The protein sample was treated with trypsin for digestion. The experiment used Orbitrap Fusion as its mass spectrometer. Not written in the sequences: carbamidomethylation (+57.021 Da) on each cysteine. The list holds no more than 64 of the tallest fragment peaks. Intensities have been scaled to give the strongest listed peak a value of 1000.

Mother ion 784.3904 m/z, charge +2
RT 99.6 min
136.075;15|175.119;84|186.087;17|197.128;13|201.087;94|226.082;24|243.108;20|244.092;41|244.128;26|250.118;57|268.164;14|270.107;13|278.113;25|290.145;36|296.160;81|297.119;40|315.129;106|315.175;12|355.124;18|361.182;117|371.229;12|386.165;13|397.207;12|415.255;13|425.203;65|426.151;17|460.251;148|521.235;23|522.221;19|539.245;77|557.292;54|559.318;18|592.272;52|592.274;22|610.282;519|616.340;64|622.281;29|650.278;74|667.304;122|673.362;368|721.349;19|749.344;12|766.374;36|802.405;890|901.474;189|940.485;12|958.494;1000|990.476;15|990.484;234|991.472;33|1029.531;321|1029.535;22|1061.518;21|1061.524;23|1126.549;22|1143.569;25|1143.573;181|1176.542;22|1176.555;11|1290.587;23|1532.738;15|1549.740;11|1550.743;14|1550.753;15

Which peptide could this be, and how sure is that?
  [Gln->pyro-Glu]-QIAENAGVEGGVVADR | confident

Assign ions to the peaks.
y1 175.12
y2 290.15
y3 361.18
y4 460.25
y5 559.32
y6 616.34
y7 673.36
y8 802.41
y9 901.47
y10 958.49
y11 1029.53
y12 1143.57
b3 296.16
b4 425.20
b5 539.25
b6 610.28
b7 667.30
b8 766.37
y10-H2O 940.49
y12-NH3 1126.55
b5-H2O 521.24
b5-NH3 522.22
b6-H2O 592.27
b7-NH3 650.28
b8-NH3 749.34
a2 197.13
a3 268.16
a4 397.21
int. NA 186.09
int. AE 201.09
int. EN-H2O 226.08
int. NAG 243.11
int. EN 244.09
int. AEN-H2O 297.12
int. AEN 315.13
int. AENA 386.17

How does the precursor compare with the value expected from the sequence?
The error is +1.6 ppm, given a calculated m/z of 784.3892.

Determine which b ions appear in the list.
b3, b4, b5, b6, b7 and b8.

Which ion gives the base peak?
m/z 958.494 is identified as y10, representing the last 10 residues (GVEGGVVADR), charge 1+.